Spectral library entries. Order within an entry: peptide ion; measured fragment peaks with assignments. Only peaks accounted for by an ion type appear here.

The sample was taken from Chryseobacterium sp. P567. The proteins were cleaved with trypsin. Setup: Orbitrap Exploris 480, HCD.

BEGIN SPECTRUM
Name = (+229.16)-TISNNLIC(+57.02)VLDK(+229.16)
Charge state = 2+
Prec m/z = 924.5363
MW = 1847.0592
#peak_mz,relative abundance,assignment
230.170,999,tag ion
331.218,344,b1
376.276,986,y1
416.308,72,a2
444.302,211,b2
491.301,222,y2
531.335,196,b3
604.386,200,y3
645.379,85,b4
703.459,102,y4
731.428,54,a5
759.420,378,b5
844.511,110,a6
863.487,383,y5
872.501,283,b6
915.533,84,prec-H2O²⁺
916.023,244,prec-NH3²⁺
976.570,196,y6
985.592,260,b7
1089.656,118,y7
1145.624,93,b8
1203.698,82,y8
1244.681,146,b9
1317.745,68,y9
1357.774,82,b10
1404.768,188,y10
1472.798,212,b11
1517.853,68,y11
END SPECTRUM
Est. probability: 99%

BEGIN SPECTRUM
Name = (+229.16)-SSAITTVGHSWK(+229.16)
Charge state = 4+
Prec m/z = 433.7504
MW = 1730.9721
#peak_mz,relative abundance,assignment
110.071,356,H immonium
157.097,29,internal-VG
159.091,58,W immonium
167.093,108,internal-GH-CO
175.108,51,internal-TT-CO
185.092,42,internal-TT-H2O
195.087,165,internal-GH
203.103,48,internal-TT
225.098,46,internal-HS
230.170,181,tag ion
264.109,34,internal-GHS-H2O
282.120,45,internal-GHS
294.156,33,internal-VGH
317.202,59,b1
358.265,27,y1-H2O
376.240,60,a2
376.276,304,y1
384.721,103,y4-H2O²⁺
386.224,72,b2-H2O
393.727,131,y4²⁺
395.203,20,internal-TVGH
404.234,390,b2
413.231,60,y5-H2O²⁺
422.237,144,y5²⁺
447.276,319,a3
457.261,51,b3-H2O
462.766,38,y6-H2O²⁺
471.771,87,y6²⁺
475.271,999,b3
513.290,36,y7-H2O²⁺
522.295,87,y7²⁺
560.359,48,a4
562.355,330,y2
563.812,38,y8-H2O²⁺
572.820,100,y8²⁺
588.355,218,b4
631.378,44,y3-H2O
649.387,573,y3
671.393,31,b5-H2O
786.445,45,y4
843.466,91,y5
942.532,24,y6
END SPECTRUM
Est. probability: 99%

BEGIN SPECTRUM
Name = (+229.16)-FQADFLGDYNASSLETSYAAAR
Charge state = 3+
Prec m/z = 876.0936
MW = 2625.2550
#peak_mz,relative abundance,assignment
120.081,316,F immonium
136.076,999,Y immonium
158.092,78,y1-NH3
175.119,220,y1
186.087,100,internal-NA
230.170,373,tag ion
246.156,62,y2
251.103,71,internal-SY
278.113,136,internal-YN
286.140,107,internal-LGD
317.193,82,y3
349.151,57,internal-YNA
377.239,77,b1
388.230,89,y4
505.298,120,b2
551.293,92,y5
576.334,120,b3
638.325,167,y6
691.361,834,b4
739.373,354,y7
810.435,73,a5
838.428,829,b5
850.403,64,y8-H2O
868.414,423,y8
923.520,78,a6
951.513,406,b6
981.500,235,y9
1008.536,157,b7
1068.531,308,y10
1123.561,712,b8
1137.548,49,y11-H2O
1155.563,376,y11
1226.601,139,y12
1286.627,105,b9
1340.644,101,y13
END SPECTRUM
Est. probability: 99%

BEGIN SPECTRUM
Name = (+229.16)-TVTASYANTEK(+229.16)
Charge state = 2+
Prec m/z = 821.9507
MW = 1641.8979
#peak_mz,relative abundance,assignment
230.170,999,tag ion
303.223,149,a1
331.218,614,b1
376.276,519,y1
402.292,154,a2
412.276,66,b2-H2O
430.287,452,b2
487.307,80,y2-H2O
503.339,36,a3
505.319,182,y2
513.321,53,b3-H2O
531.334,395,b3
574.377,77,a4
584.360,71,b4-H2O
588.354,31,y3-H2O
602.371,315,b4
606.366,224,y3
661.408,50,a5
671.391,72,b5-H2O
689.403,341,b5
703.384,45,y4-NH3
720.409,299,y4
791.444,394,y5
812.950,332,prec-H2O²⁺
824.470,79,a6
834.456,121,b6-H2O
852.466,196,b6
923.503,258,b7
954.509,217,y6
1037.547,189,b8
1041.541,373,y7
1094.577,45,y8-H2O
1112.578,293,y8
1138.591,84,b9
1195.614,36,y9-H2O
1196.607,41,y9-NH3
1213.625,438,y9
1249.620,43,b10-H2O
1267.641,163,b10
1312.695,245,y10
END SPECTRUM
Est. probability: 90%

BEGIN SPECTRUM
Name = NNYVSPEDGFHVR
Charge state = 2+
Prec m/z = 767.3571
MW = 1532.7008
#peak_mz,relative abundance,assignment
110.071,36,H immonium
136.076,403,Y immonium
175.119,116,y1
187.108,23,internal-VS
201.098,90,a2
211.083,30,b2-H2O
212.067,274,b2-NH3
229.093,999,b2
235.144,65,internal-YV-CO
237.135,25,internal-HV
250.119,61,internal-NY-CO
263.139,32,internal-YV
274.187,51,y2
278.113,25,internal-NY
332.161,31,internal-YVS-H2O
342.157,24,internal-GFH
350.172,21,internal-YVS
364.161,49,a3
374.146,39,b3-H2O
375.130,160,b3-NH3
392.157,611,b3
394.220,65,y3-NH3
411.246,55,y3
474.199,29,b4-NH3
478.733,72,y8²⁺
522.250,29,y9²⁺
598.309,47,y5-NH3
615.336,586,y5
683.279,53,internal-PEDGFH
713.338,22,y6-NH3
730.363,146,y6
841.387,42,y7-H2O
859.405,81,y7
939.431,53,y8-NH3
956.457,670,y8
1025.478,53,y9-H2O
1026.464,60,y9-NH3
1043.489,911,y9
1124.550,32,y10-H2O
1125.535,31,y10-NH3
1142.558,427,y10
1305.622,119,y11
END SPECTRUM
Est. probability: 99%

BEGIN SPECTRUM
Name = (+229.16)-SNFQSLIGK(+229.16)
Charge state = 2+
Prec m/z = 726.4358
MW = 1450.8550
#peak_mz,relative abundance,assignment
120.081,170,F immonium
230.170,999,tag ion
317.202,74,b1
376.276,692,y1
433.297,202,y2
546.379,100,y3
717.432,76,prec-H2O²⁺
717.921,78,prec-NH3²⁺
746.502,60,y5
793.402,60,b5
906.490,97,b6
1019.573,76,b7
END SPECTRUM
Est. probability: 99%